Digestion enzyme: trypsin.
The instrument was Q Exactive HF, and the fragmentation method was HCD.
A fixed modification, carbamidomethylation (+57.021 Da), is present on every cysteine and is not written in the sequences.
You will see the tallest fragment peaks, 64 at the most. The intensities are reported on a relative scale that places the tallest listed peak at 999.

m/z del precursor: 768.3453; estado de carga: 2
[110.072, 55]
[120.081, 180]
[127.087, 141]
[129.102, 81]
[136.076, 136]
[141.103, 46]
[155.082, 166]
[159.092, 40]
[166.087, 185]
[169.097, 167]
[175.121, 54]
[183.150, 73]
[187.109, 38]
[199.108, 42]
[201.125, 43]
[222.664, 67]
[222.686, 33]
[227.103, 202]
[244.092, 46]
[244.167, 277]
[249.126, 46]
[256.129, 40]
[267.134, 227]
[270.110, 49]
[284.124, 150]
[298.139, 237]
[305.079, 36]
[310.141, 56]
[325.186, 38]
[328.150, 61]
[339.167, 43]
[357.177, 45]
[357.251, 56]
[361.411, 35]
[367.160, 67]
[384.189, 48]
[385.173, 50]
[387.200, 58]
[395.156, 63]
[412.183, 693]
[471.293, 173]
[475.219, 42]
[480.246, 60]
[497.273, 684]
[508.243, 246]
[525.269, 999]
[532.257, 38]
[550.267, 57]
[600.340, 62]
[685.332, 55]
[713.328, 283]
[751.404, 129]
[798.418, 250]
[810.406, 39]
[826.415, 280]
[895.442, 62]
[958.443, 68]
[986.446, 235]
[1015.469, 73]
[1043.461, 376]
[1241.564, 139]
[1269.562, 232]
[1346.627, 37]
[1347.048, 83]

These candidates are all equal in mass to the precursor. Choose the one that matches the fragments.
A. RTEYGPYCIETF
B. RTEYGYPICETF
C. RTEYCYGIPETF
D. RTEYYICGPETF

Pick D, RTEYYICGPETF. Matching b and y ions: 6 for A, 6 for B, 7 for C and 9 for D.

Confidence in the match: almost certain, 99%
Assigned peaks: imm F = 120.081 | imm Y = 136.076 | y1+ = 166.087 | y2-H2O+ = 249.126 | y2+ = 267.134 | internal-GPE = 284.124 | internal-PET-H2O = 310.141 | internal-PET = 328.150 | internal-GPET = 385.173 | b3+ = 387.200 | y4-H2O+ = 475.219 | b4-H2O+ = 532.257 | b4+ = 550.267 | a5+ = 685.332 | b5+ = 713.328 | a6+ = 798.418 | b6+ = 826.415 | a7+ = 958.443 | b7+ = 986.446 | a8+ = 1015.469 | b8+ = 1043.461 | a10+ = 1241.564 | b10+ = 1269.562